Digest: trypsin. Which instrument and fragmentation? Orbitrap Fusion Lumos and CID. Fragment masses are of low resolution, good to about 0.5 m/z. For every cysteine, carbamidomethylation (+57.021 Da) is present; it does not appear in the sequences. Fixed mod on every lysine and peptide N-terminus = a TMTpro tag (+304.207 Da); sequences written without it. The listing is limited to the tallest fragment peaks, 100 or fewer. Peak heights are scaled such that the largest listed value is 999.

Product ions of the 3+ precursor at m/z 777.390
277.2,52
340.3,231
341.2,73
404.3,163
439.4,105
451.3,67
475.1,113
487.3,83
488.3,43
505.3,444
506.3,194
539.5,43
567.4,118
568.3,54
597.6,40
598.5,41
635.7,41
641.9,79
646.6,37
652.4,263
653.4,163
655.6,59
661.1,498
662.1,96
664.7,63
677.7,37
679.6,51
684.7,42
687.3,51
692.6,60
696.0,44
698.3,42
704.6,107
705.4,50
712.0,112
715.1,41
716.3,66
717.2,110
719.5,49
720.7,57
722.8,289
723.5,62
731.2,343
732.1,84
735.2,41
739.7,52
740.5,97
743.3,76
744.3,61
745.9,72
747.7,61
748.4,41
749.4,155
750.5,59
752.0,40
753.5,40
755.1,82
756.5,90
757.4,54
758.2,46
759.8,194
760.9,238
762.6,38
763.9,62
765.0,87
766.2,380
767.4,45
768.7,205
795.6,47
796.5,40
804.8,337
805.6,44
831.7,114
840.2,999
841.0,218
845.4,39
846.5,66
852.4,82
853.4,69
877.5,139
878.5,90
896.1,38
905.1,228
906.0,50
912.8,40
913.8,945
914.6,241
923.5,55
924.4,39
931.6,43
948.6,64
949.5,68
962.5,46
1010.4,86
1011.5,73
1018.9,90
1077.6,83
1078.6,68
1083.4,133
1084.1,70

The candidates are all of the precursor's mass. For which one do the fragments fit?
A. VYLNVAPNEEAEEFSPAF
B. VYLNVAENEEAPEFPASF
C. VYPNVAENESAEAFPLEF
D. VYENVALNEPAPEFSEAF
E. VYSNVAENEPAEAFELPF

It's C: VYPNVAENESAEAFPLEF.

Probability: 99%
Assignments:
277.2 y2-H2O
404.3 b1
439.4 b5++
487.3 y4-H2O
505.3 y4
506.3 y4 M+1
567.4 b2
568.3 b2 M+1
652.4 y5
661.1 b9++
704.6 b10++
723.5 y6
731.2 b11-H2O++
804.8 b12++
840.2 b13++
852.4 y7
877.5 b5
878.5 b5 M+1
913.8 b14++
923.5 y8
924.4 y8 M+1
931.6 b6-NH3
948.6 b6
1018.9 b16++
1077.6 b7
1078.6 b7 M+1
1083.4 b17++